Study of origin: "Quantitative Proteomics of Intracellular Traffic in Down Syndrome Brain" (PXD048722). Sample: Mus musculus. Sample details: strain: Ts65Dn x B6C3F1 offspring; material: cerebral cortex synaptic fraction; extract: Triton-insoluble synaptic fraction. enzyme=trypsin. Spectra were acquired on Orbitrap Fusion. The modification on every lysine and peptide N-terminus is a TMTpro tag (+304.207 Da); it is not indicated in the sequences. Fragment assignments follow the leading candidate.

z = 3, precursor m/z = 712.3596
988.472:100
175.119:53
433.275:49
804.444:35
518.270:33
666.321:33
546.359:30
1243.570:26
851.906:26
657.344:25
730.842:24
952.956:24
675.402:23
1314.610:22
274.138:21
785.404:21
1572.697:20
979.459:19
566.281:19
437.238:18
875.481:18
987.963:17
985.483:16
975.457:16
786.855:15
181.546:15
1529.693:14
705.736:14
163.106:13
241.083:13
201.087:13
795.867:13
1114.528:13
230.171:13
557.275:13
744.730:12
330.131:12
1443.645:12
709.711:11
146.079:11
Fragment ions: 175.119 (y1), 201.087 (internal-EA), 330.131 (internal-EEA), 433.275 (b1), 437.238 (y8^2), 518.270 (y5), 546.359 (b2), 557.275 (y10-H2O^2), 566.281 (y10^2), 657.344 (y6-NH3), 666.321 (y12^2), 675.402 (b3), 730.842 (y13^2), 785.404 (y7-NH3), 786.855 (y14-NH3^2), 804.444 (b4), 851.906 (y15^2), 875.481 (b5), 985.483 (y9-NH3), 1114.528 (y10-NH3), 1243.570 (y11-NH3), 1314.610 (y12-NH3), 1443.645 (y13-NH3), 1572.697 (y14-NH3)
Likeliest peptide: QLEEAEEEAQRANASR (confident, 99%)
Modifications: only the fixed ones | Formula: C80[13C]7H144N26[15N]2O34 | Theoretical neutral mass: 2134.0575 Da | Precursor mass error: -0.3 ppm | Explained intensity: 63% | Protein match: Myosin-9 (Myh9, Q8VDD5) | Neutral mass: 2134.057 Da | Order taken from the database: A9-R11, A12-S15